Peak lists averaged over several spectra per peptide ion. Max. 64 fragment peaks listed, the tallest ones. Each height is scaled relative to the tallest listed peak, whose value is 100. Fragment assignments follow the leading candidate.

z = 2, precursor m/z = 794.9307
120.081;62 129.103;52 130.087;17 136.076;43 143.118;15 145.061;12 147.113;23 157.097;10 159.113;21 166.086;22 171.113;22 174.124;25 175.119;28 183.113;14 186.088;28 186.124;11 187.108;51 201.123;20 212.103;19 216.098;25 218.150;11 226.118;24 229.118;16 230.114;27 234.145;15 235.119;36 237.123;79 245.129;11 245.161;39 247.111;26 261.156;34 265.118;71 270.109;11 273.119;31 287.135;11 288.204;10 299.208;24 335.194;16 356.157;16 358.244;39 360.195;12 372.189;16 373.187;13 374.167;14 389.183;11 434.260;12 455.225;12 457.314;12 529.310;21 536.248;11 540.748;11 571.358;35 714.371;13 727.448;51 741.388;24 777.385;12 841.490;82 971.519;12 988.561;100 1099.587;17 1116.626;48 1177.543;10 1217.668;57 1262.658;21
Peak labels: 147.11 is y1; 234.15 is y2; 335.19 is y3; 434.26 is y4; 1262.66 is y12; 171.11 is b2; 129.10 is y1-H2O; 130.09 is y1-NH3; 143.12 is a2
Call: VAGVSN[Deamidated]SQLNALVTSK
Chance of being right: 0.55
Alternatives: VAGVSNSQLN[Deamidated]ALVTSK - 0.35
Positional isomers that this scan does not fully resolve.

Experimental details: The sample under study is from Escherichia coli. Precursor fragmentation: HCD.